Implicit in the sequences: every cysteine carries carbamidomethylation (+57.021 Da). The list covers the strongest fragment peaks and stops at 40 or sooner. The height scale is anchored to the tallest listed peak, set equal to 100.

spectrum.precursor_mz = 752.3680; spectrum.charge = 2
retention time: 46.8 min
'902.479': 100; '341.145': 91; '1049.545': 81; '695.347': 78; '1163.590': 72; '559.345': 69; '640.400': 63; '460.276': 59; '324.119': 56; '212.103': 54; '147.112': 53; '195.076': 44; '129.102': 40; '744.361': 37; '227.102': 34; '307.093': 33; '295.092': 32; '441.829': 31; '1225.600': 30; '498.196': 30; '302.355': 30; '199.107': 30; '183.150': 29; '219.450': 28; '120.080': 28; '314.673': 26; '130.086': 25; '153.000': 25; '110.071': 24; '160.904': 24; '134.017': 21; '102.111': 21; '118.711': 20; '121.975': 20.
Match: NPENFDEVVEALK
Probability: 0.99
Other possibilities: none
Modifications: none; Elemental formula: C66H102N16O24; Mass error: -2.6 ppm; Share of listed intensity explained: 68%; Bond coverage: 8 of 12; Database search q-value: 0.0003; Neutral mass: 1502.721 Da; Order taken from the database: D6-V8, E10-L12
Annotation:
* 147.112 = y1
* 460.276 = y4
* 559.345 = y5
* 902.479 = y8
* 1049.545 = y9
* 1163.590 = y10
* 695.347 = y12 2+
* 212.103 = b2
* 341.145 = b3
* 129.102 = y1-H2O
* 130.086 = y1-NH3
* 640.400 = y6-H2O
* 195.076 = b2-NH3
* 324.119 = b3-NH3
* 199.107 = internal-PE-CO
* 227.102 = internal-PE
* 120.080 = immonium F

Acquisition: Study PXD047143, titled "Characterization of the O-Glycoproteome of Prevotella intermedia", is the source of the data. This sample is of Prevotella intermedia ATCC 25611 = DSM 20706 origin. Sample details: strain: ATCC 25611. Cleaved with trypsin. The data come from Orbitrap Fusion Lumos.